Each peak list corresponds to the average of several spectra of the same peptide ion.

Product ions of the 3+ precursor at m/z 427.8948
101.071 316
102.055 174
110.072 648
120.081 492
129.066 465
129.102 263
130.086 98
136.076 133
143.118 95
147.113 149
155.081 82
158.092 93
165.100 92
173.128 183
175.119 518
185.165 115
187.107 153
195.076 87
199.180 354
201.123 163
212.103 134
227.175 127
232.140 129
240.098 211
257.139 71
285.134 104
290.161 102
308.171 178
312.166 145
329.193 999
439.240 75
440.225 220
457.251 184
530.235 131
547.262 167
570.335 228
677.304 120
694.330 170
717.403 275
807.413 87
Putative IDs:
#1 EQGLHFIQPGR (0.99)
PTMs: none
Calculated mass: 1280.6626 Da
Share of listed intensity explained: 66%
Source protein: Ras-like GTPase YcjX (ycjX, P76046)
Residues: 205-215
Order taken from the database: E1-H5
Identified fragments: 175.119 (y1 +R), 232.140 (y2 +G), 329.193 (y3 +P), 165.100 (y3^2), 457.251 (y4 +Q), 570.335 (y5 +I), 717.403 (y6 +F), 158.092 (y1-NH3), 312.166 (y3-NH3), 439.240 (y4-H2O), 440.225 (y4-NH3), 240.098 (b2-H2O), 547.262 (b5-H2O), 694.330 (b6-H2O), 807.413 (b7-H2O), 102.055 (a1), 155.081 (internal PG), 257.139 (internal HF-CO), 285.134 (internal HF), 308.171 (internal GLH), 101.071 (imm Q), 110.072 (imm H), 120.081 (imm F)

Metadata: The material is from Escherichia coli. The data were collected using HCD fragmentation.